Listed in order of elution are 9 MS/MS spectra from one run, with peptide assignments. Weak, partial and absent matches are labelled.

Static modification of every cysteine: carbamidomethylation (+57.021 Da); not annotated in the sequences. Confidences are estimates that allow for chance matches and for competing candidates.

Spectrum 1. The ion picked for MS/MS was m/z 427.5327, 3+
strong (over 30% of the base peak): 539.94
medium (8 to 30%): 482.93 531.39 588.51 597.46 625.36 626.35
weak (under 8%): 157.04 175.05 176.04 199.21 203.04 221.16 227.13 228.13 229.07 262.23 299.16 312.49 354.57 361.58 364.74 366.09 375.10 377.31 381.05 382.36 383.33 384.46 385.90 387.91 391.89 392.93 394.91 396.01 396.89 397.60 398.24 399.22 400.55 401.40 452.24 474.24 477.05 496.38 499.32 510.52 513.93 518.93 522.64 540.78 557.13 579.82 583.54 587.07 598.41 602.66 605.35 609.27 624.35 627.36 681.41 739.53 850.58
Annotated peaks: no ion series assigned
Likeliest peptide: none found

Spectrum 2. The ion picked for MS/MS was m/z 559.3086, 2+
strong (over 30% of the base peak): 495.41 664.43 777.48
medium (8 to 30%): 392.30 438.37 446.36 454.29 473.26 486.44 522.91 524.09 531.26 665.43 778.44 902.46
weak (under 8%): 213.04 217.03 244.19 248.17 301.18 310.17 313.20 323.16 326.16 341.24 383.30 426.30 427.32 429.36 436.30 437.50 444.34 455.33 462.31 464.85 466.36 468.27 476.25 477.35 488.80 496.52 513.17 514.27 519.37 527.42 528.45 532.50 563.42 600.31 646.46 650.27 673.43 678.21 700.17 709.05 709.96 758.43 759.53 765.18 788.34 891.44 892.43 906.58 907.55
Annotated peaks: no ion series assigned
Likeliest peptide: no peptide assigned

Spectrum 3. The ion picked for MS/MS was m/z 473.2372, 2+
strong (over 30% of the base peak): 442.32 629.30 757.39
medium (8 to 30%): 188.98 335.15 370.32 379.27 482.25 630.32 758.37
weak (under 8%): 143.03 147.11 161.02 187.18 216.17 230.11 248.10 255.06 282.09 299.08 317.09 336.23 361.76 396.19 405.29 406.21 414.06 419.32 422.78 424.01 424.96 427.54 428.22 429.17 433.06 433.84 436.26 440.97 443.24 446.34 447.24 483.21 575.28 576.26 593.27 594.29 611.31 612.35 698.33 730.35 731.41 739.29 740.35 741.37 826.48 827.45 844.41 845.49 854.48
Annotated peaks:
y2: 248.10
y3: 335.15
y4: 482.25
y5: 629.30
y6: 757.39
y6++: 379.27
y7: 844.41
y7++: 422.78
b2: 188.98
b3: 317.09
y6-NH3: 740.35
y6-H2O++: 370.32
b3-H2O: 299.08
b5-H2O: 593.27
a2: 161.02
a4: 436.26
y4 isotope: 483.21
y5 isotope: 630.32
y6-NH3 isotope: 741.37
y6 isotope: 758.37
y7 isotope: 845.49
Likeliest peptide: TSQFFSTK
ID confidence: 99%
Runners-up: -
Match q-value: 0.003; Taxon: Mesomycoplasma hyopneumoniae

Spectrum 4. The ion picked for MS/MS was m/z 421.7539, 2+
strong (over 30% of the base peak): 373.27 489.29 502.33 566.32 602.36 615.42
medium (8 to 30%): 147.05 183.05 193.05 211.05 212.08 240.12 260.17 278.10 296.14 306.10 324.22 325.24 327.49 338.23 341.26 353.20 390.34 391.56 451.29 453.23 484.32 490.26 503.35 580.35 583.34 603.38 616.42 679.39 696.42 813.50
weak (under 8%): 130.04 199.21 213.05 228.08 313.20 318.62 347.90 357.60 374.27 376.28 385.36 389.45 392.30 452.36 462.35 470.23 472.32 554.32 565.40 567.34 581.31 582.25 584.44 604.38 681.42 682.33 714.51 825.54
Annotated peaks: no ion series assigned
Likeliest peptide: no peptide assigned

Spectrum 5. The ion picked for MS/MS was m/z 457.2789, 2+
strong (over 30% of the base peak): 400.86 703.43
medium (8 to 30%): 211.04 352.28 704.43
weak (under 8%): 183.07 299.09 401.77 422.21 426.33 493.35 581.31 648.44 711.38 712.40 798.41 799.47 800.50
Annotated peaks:
y4: 493.35
y6: 703.43
y6++: 352.28
y7: 800.50
y7++: 400.86
b2: 211.04
a2: 183.07
y6 isotope: 704.43
Likeliest peptide: IPPIFQAK
ID confidence: 75%
Runners-up: none of these (25%)

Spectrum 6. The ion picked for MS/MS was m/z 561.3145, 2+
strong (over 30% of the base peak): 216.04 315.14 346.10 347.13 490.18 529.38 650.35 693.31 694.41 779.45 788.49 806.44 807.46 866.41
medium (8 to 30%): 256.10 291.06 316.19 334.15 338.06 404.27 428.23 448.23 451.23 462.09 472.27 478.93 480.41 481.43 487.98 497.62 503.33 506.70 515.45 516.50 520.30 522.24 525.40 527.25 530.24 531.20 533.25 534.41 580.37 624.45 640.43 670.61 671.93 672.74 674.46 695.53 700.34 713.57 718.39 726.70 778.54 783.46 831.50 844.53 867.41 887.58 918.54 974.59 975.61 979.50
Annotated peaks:
y7: 788.49
y8: 887.58
y9: 974.59
y9++: 487.98
b3: 334.15
y4 or b4: 448.23
y6 or b6: 674.46
Likeliest peptide: M[+15.9949]SVNLLTSLK
ID confidence: 80%
Runners-up: none of these (20%)

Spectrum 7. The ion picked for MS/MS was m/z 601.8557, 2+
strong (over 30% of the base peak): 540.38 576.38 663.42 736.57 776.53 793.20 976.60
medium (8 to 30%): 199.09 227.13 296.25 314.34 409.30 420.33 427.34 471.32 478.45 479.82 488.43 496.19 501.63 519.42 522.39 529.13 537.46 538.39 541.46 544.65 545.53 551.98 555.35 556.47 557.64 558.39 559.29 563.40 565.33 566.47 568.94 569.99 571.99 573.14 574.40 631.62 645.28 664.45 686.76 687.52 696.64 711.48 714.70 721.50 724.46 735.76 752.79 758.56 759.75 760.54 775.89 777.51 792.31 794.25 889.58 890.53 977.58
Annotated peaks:
y4: 420.33
y5: 519.42
y6: 576.38
y7: 663.42
y8: 776.53
y9: 889.58
y10: 976.60
b2: 227.13
b3: 314.34
b4: 427.34
b5: 540.38
y6-H2O: 558.39
b3-H2O: 296.25
b4-H2O: 409.30
b5-H2O: 522.39
b5 isotope: 541.46
y7 isotope: 664.45
y8 isotope: 777.51
y10 isotope: 977.58
Likeliest peptide: LLSLISGVESGK
ID confidence: 98%
Runners-up: -
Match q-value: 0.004; Taxon: Mesomycoplasma hyopneumoniae

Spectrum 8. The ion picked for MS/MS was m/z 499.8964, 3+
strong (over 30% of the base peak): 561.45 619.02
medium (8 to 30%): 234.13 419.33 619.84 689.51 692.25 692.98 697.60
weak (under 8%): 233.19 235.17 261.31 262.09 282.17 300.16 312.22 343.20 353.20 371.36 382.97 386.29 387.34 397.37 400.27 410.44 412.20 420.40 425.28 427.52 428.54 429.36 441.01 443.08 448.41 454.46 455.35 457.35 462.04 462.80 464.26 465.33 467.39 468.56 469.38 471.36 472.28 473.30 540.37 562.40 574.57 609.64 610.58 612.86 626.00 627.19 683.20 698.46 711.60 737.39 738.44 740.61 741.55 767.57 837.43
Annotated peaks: no ion series assigned
Likeliest peptide: no reliable match

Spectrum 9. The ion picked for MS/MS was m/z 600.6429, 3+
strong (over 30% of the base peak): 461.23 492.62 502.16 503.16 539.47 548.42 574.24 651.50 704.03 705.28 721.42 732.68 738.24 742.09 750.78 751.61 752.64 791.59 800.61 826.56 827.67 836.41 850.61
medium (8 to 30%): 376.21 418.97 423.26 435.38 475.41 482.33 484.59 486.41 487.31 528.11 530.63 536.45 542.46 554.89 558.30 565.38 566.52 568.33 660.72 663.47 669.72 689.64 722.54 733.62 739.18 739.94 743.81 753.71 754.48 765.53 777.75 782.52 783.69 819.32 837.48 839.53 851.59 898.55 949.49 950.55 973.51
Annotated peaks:
y3: 423.26
y5: 651.50
y6: 738.24
y7: 839.53
y9++: 548.42
y12++: 750.78
y13++: 800.61
b6: 705.28
y6 isotope: 739.18
Likeliest peptide: SLVYEIQQTSDLTFR
ID confidence: 50%
Runners-up: SLVYEIQQTSDITFR (50%)

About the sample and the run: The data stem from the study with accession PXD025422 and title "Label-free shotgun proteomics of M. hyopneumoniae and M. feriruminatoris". Species in the dataset: Mesomycoplasma hyopneumoniae 232 and Mycoplasma feriruminatoris. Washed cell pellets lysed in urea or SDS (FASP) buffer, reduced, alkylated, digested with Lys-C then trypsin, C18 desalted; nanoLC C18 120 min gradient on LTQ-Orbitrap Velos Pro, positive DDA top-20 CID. Sample details: strain: 232; material: cells; medium: Hayflick medium without glucose with 0.5% sodium pyruvate; time: 48 h growth. Protein digestion was performed with trypsin. MS2 spectra: CID, acquired on LTQ Orbitrap Velos. Fragment m/z values are accurate only to about 0.5.